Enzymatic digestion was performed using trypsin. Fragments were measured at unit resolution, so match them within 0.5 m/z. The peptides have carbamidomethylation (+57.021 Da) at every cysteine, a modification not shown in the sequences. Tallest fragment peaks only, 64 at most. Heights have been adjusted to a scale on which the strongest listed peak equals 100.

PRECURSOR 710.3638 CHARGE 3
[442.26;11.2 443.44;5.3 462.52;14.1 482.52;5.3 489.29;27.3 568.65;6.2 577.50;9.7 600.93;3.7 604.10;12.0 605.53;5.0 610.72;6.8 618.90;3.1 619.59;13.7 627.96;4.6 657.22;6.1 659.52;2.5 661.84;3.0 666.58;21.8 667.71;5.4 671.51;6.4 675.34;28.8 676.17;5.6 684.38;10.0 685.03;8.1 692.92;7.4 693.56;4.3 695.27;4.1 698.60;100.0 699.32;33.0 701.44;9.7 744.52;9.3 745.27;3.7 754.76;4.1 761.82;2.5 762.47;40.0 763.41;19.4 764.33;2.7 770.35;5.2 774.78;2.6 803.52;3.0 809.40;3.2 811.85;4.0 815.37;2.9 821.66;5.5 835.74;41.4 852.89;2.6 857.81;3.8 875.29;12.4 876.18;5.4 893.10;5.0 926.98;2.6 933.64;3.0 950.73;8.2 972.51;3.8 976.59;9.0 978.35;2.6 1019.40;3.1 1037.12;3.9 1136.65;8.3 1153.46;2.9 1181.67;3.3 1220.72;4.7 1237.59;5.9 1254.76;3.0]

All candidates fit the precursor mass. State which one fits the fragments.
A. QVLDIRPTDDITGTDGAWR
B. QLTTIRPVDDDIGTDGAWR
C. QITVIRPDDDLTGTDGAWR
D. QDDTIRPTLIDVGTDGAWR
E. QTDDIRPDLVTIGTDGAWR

Choice E (QTDDIRPDLVTIGTDGAWR). b and y ions matched: 10 for A, 11 for B, 11 for C, 11 for D and 14 for E.

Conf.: 99%
Assigned peaks: y4 (489.29), y5 (604.10), y7 (762.47), y8 (875.29), y9 (976.59), y15^2+ (835.74), y16^2+ (893.10), y17^2+ (950.73), b10^2+ (577.50), b11 (1254.76), b12^2+ (684.38), b4-H2O (442.26), b7-NH3 (809.40), b12-H2O^2+ (675.34), y8 isotope (876.18)